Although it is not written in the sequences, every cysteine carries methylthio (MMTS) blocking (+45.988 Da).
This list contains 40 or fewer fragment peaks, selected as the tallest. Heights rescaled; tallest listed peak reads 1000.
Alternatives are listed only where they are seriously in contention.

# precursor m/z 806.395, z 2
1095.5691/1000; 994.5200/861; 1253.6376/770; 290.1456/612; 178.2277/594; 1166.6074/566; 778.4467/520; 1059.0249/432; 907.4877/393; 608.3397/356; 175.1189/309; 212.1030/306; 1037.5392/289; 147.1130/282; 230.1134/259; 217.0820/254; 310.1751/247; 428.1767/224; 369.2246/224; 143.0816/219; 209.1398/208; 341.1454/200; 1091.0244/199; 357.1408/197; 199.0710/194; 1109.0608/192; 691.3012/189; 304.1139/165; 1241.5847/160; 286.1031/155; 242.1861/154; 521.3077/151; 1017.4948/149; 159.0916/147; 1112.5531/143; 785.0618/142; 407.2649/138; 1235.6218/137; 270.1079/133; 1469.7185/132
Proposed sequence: AASESATSEGLSNFLK
Match confidence: confident, 99%
Formula: C68H110N18O27
Explained intensity: 62%
Backbone bonds with an ion: 12 of 15
Organism: Mus musculus
Neutral mass: 1610.775 Da
Matched peaks: 143.0816 b2, 147.1130 y1, 199.0710 int SE-18, 212.1030 b3-18, 217.0820 int SE, 230.1134 b3, 242.1861 y2-18, 286.1031 int SES-18, 304.1139 int SES, 341.1454 b4-18, 407.2649 y3, 428.1767 b5-18, 521.3077 y4, 608.3397 y5, 778.4467 y7, 907.4877 y8, 994.5200 y9, 1095.5691 y10, 1166.6074 y11, 1235.6218 y12-18, 1253.6376 y12, 1469.7185 y14

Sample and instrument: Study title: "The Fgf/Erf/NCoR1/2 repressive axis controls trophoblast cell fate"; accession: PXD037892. The sample originates from Mus musculus. Conditions of this sample: strain: TSGFP trophoblast stem cell line; material: trophoblast stem cells; genotype: Tbl1x-3xFlag overexpression; treatment: PD0325901; dose: 3 µM; extract: anti-FLAG co-immunoprecipitation of nuclear extract, on-bead digest; method: Orbitrap Fusion Lumos. Digestion: trypsin. The experiment used HCD for fragmentation.